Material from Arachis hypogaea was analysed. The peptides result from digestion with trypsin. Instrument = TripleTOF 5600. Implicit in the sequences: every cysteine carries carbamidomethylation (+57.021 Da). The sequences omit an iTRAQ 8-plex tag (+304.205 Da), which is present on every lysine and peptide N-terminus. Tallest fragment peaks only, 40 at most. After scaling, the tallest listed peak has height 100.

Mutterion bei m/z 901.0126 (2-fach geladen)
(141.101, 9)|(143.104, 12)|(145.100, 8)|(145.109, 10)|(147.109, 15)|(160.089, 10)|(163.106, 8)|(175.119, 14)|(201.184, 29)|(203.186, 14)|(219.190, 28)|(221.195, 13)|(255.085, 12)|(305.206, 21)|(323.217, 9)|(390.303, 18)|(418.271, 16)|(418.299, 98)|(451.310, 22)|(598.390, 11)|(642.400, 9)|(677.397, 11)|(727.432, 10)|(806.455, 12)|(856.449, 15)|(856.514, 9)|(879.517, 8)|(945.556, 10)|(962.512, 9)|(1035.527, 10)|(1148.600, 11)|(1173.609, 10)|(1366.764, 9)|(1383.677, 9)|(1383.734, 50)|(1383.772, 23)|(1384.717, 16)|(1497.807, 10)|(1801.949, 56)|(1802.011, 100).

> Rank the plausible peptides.
LPLTTN[Deamidated]EEFK
ID confidence: 95%

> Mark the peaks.
| m/z | ion |
|---|---|
| 390.303 | a_1 |
| 418.299 | b_1 |
| 598.390 | y_2 |
| 727.432 | y_3 |
| 945.556 | b_6 |
| 1173.609 | y_7 |
| 1383.734 | y_9 |

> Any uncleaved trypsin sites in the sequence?
No.

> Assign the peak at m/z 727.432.
m/z 727.432 is labelled y_3, which refers to the last 3 residues (EFK), charge 1+.